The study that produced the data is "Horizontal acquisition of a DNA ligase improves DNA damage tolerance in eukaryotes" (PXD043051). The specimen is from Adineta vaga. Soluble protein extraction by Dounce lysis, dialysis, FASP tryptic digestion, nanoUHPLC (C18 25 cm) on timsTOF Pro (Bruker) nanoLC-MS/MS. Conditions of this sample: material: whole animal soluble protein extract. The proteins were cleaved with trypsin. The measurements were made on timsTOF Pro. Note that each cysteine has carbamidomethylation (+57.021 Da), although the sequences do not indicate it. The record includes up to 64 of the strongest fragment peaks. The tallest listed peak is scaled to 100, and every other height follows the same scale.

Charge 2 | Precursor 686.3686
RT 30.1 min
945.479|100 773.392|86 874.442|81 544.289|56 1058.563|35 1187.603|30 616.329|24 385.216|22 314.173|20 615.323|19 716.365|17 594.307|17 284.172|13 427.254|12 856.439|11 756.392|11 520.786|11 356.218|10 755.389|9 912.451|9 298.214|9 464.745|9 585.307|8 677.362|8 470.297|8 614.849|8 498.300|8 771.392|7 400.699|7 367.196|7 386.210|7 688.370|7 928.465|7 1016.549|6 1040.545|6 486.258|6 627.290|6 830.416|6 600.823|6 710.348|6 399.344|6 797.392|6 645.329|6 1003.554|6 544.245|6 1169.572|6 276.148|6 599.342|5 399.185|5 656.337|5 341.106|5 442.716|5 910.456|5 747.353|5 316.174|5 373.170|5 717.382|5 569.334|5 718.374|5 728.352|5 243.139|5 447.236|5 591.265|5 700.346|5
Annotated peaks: y2 +HK (284.17) | y3 +Y (447.24) | y4 +P (544.29) | y5 +A (615.32) | y6 +T (716.37) | y7 +G (773.39) | y8 +T (874.44) | y9 +A (945.48) | y10 +L (1058.56) | y11 +E (1187.60) | y11^2 (594.31) | b3 +AIE (314.17) | b4 +L (427.25) | b5 +A (498.30) | b6 +T (599.34) | y7-H2O (755.39) | y8-H2O (856.44) | y9-NH3 (928.47) | y10-H2O (1040.55) | y10-H2O^2 (520.79) | y11-H2O^2 (585.31) | a5 (470.30) | p-H2O^2 (677.36) | internal IEL (356.22)
Best hit: AIELATGTAPYHK, 99%
PTMs: none | Molecular formula: C62H98N16O19 | Calculated mass: 1370.7194 Da | Error: +2.4 ppm | Residues the ladder does not order: A1-I2, H12-K13